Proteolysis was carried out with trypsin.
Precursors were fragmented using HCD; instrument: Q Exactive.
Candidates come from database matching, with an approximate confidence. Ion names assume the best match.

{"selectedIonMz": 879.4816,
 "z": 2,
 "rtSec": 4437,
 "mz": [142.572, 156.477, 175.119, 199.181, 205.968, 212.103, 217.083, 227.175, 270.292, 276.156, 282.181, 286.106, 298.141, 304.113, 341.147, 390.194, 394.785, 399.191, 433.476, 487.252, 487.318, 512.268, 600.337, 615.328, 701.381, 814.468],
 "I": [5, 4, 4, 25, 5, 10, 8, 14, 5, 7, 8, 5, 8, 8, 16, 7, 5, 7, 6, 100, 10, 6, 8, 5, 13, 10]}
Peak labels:
y2+ +EK 276.156
y3+ +N 390.194
y4+ +P 487.252
y5+ +I 600.337
y6+ +T 701.381
y7+ +I 814.468
b2+ +LL 227.175
b5-H2O+ 512.268
a2+ 199.181
internal-PN 212.103
internal-SE 217.083
internal-SES-H2O 286.106
internal-SES 304.113
internal-PNE 341.147
Top candidate: LLSESVDSLITIPNEK [90%]
PTMs: none; Calculated monoisotopic mass: 1756.9458 Da; Precursor mass error: +1.6 ppm; Share of listed intensity explained: 77%; Cleavages seen: 7 of 15; Order not fixed by the main ion series: S3-L9, E15-K16